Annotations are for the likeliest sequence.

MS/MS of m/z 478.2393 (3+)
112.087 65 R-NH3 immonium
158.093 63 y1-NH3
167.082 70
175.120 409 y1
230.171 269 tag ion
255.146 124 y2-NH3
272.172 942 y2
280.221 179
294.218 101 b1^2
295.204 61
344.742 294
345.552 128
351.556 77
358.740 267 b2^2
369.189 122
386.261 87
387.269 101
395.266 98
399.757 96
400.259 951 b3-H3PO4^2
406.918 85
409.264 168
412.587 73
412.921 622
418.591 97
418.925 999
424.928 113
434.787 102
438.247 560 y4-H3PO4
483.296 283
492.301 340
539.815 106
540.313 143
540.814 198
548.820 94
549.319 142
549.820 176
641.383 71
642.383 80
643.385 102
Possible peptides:
1) (tmt)-K(tmt)ET(ph)PS(ph)PR (high, 99%)
Modified residues: a TMT 6/10/11-plex tag on the N-terminus, a TMT 6/10/11-plex tag on K1, phosphorylation on T3 and phosphorylation on S5; Calculated monoisotopic mass: 1431.6930 Da; Precursor error: +2.1 ppm; Cleavages seen: 4 of 6; From protein: Serine/arginine repetitive matrix protein 2 (Srrm2, Q8BTI8); Location: 2687-2693; Neutral mass: 1431.696 Da; Order not fixed by the main ion series: T3-S5

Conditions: Material from Mus musculus was analysed. Sample details: strain: C57BL/6J; material: pancreatic islets.